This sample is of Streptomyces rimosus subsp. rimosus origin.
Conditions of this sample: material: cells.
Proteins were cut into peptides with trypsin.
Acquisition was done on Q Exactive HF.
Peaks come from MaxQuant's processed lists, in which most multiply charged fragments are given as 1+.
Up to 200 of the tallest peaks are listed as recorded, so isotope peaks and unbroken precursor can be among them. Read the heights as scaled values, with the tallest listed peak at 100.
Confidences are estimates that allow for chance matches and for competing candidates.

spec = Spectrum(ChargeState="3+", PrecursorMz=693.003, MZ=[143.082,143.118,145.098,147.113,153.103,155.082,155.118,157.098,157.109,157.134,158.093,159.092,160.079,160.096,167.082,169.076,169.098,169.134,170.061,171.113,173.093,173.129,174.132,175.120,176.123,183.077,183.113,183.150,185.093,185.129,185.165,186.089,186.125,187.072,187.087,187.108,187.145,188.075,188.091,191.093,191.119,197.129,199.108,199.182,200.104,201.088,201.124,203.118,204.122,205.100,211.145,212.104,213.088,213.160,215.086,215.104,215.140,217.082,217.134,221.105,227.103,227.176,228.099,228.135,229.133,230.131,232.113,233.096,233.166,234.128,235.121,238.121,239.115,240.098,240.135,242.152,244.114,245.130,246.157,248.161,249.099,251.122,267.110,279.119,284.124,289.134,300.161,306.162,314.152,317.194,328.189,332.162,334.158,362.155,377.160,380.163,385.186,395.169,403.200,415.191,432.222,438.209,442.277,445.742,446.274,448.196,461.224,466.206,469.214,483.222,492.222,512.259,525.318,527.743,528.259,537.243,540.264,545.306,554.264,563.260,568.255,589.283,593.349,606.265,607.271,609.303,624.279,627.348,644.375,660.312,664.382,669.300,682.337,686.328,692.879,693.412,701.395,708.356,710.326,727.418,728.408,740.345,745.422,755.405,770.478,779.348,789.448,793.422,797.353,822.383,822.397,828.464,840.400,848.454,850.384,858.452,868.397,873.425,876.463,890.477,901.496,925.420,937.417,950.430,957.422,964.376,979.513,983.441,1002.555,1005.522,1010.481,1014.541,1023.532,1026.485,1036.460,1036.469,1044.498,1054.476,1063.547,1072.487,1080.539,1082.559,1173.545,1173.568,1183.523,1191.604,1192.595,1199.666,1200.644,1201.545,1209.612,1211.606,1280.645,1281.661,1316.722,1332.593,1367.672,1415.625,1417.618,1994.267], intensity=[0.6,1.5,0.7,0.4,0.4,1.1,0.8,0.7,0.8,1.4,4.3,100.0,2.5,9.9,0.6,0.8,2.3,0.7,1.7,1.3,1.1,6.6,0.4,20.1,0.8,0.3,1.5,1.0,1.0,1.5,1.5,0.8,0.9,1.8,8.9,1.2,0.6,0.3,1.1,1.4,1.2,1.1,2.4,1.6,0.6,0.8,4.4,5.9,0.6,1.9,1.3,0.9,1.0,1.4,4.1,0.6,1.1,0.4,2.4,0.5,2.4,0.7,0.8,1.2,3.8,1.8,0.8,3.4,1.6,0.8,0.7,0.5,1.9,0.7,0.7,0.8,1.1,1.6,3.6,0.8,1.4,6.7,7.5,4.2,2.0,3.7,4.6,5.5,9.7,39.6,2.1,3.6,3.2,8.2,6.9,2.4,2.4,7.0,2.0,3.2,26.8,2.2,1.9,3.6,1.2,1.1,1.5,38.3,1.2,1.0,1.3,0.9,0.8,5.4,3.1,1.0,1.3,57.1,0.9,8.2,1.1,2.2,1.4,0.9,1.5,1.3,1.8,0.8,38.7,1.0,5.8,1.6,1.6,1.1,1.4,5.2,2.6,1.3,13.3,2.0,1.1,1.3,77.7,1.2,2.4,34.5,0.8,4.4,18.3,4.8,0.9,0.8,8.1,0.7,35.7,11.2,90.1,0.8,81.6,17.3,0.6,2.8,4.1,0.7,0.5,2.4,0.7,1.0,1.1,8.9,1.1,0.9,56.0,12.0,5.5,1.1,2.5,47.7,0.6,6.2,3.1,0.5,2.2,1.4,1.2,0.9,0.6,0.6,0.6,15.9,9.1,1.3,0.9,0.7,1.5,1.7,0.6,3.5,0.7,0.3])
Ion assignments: 175.120 y1+ +R; 246.157 y2+ +A; 317.194 y3+ +A; 432.222 y4+ +D; 545.306 y5+ +L; 644.375 y6+ +V; 745.422 y7+ +T; 876.463 y8+ +M; 1023.532 y9+ +F; 1209.612 y10+ +W; 1280.645 y11+ +A; 1367.672 y12+ +S; 267.110 b2+ +HE; 395.169 b3+ +Q; 466.206 b4+ +A; 563.260 b5+ +P; 710.326 b6+ +F; 797.353 b7+ +S; 868.397 b8+ +A; 1054.476 b9+ +W; 527.743 b9++; 1201.545 b10+ +F; 1332.593 b11+ +M; 157.109 y1-H2O+; 158.093 y1-NH3+; 229.133 y2-NH3+; 415.191 y4-NH3+; 627.348 y6-NH3+; 727.418 y7-H2O+; 858.452 y8-H2O+; 1005.522 y9-H2O+; 1191.604 y10-H2O+; 249.099 b2-H2O+; 377.160 b3-H2O+; 448.196 b4-H2O+; 779.348 b7-H2O+; 850.384 b8-H2O+; 1036.460 b9-H2O+; 1415.625 b12-H2O+; 239.115 a2+; 438.209 a4+; 682.337 a6+; 840.400 a8+; 1026.485 a9+; 1173.545 a10+; 143.082 internal AA; 169.098 internal AP; 173.129 internal TV-CO; 183.113 internal TV-H2O; 185.165 internal VL-CO; 187.072 internal DA; 200.104 internal QA; 201.124 internal TV; 205.100 internal MT-CO; 213.160 internal VL; 215.086 internal MT-H2O; 217.134 internal PF-CO; 233.096 internal MT; 245.130 internal PF; 251.122 internal FM-CO; 279.119 internal FM; 306.162 internal WF-CO; 314.152 internal PFS-H2O; 328.189 internal VLD; 332.162 internal PFS; 334.158 internal WF; 362.155 internal FMT-H2O; 380.163 internal FMT; 403.200 internal APFS; 492.222 internal FSAW; 589.283 internal PFSAW; 159.092 imm W; 160.096 imm W 13C; 174.132 internal TV-CO 13C; 176.123 y1+ 13C
Proposed sequence: HEQAPFSAWFMTVLDAAR
Estimated probability: 99%
Other contenders: none
Mods: none
Cleavages seen: 16 of 17
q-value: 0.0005
Protein: Isopentenyl-diphosphate Delta-isomerase (idi, A0ABY3YUG7)
Residues: 173-190
Taxon: Streptomyces rimosus
Order taken from the database: H1-E2